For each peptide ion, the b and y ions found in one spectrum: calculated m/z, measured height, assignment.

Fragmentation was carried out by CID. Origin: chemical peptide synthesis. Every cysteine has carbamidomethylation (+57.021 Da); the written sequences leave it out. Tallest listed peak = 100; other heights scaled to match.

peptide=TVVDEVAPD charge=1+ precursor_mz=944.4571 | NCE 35
[401.203, 1] y4
[415.219, 4] b4
[544.261, 5] b5
[643.330, 21] b6
[645.273, 1] y6
[714.367, 100] b7
[744.341, 1] y7
[811.420, 4] b8

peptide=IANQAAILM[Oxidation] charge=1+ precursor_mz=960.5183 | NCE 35
[279.137, 2] y2
[427.230, 3] b4
[463.258, 5] y4
[498.267, 11] b5
[534.296, 6] y5
[569.304, 33] b6
[662.354, 5] y6
[682.388, 92] b7
[776.397, 9] y7
[795.472, 100] b8

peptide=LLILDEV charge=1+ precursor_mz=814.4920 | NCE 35
[247.129, 2] y2
[340.259, 21] b3
[362.156, 2] y3
[453.344, 19] b4
[475.240, 20] y4
[568.370, 39] b5
[588.324, 26] y5
[697.413, 100] b6
[701.408, 2] y6

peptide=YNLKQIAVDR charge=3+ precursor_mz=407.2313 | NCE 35
[175.119, 5] y1
[195.111, 3] y3(2+)
[230.629, 9] y4(2+)
[278.114, 22] b2
[287.171, 5] y5(2+)
[290.146, 17] y2
[324.179, 5] b5(2+)
[351.201, 3] y6(2+)
[380.721, 21] b6(2+)
[389.214, 100] y3
[391.198, 11] b3
[415.248, 7] y7(2+)
[416.240, 13] b7(2+)
[460.251, 59] y4
[465.774, 3] b8(2+)
[471.790, 49] y8(2+)
[519.293, 5] b4
[528.812, 21] y9(2+)
[573.336, 8] y5
[647.351, 17] b5
[701.394, 3] y6
[760.435, 8] b6
[831.472, 3] b7

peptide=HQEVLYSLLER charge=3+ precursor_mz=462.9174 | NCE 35
[175.119, 5] y1
[247.622, 3] b4(2+)
[266.125, 10] b2
[304.162, 41] y2
[309.184, 21] y5(2+)
[385.695, 38] b6(2+)
[390.716, 47] y6(2+)
[395.167, 5] b3
[417.246, 100] y3
[429.211, 35] b7(2+)
[447.258, 8] y7(2+)
[485.753, 53] b8(2+)
[494.236, 33] b4
[530.330, 21] y4
[542.295, 28] b9(2+)
[607.320, 69] b5
[617.362, 39] y5
[770.383, 16] b6
[780.425, 17] y6
[857.415, 8] b7
[970.499, 3] b8

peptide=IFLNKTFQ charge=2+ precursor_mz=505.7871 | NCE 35
[147.076, 2] y1
[261.160, 41] b2
[262.147, 6] y4(2+)
[294.145, 4] y2
[374.244, 7] b3
[375.711, 4] y6(2+)
[395.193, 3] y3
[449.245, 8] y7(2+)
[488.287, 18] b4
[523.287, 4] y4
[616.382, 2] b5
[637.330, 25] y5
[717.429, 4] b6
[750.414, 100] y6
[864.498, 12] b7
[897.483, 8] y7

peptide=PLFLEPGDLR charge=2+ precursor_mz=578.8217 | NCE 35
[175.119, 3] y1
[211.144, 18] b2
[288.203, 56] y2
[358.213, 28] b3
[403.230, 2] y3
[460.251, 2] y4
[471.297, 16] b4
[473.753, 4] y8(2+)
[530.295, 2] y9(2+)
[557.304, 100] y5
[600.339, 49] b5
[686.347, 47] y6
[697.392, 2] b6
[799.431, 41] y7
[869.440, 49] b8
[946.499, 75] y8
[982.524, 2] b9
[1059.583, 5] y9

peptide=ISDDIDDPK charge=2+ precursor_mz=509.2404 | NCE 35
[201.123, 21] b2
[244.166, 73] y2
[316.150, 4] b3
[359.193, 8] y3
[409.182, 2] y7(2+)
[431.177, 12] b4
[452.698, 2] y8(2+)
[474.219, 18] y4
[544.261, 8] b5
[587.304, 10] y5
[659.288, 9] b6
[702.330, 13] y6
[774.315, 100] b7
[817.357, 91] y7
[904.389, 48] y8

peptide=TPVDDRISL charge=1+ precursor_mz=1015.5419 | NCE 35
[488.319, 43] y4
[528.230, 1] b5
[603.346, 100] y5
[684.331, 8] b6
[718.373, 13] y6
[797.415, 4] b7
[817.441, 6] y7
[884.447, 9] b8
[914.494, 4] y8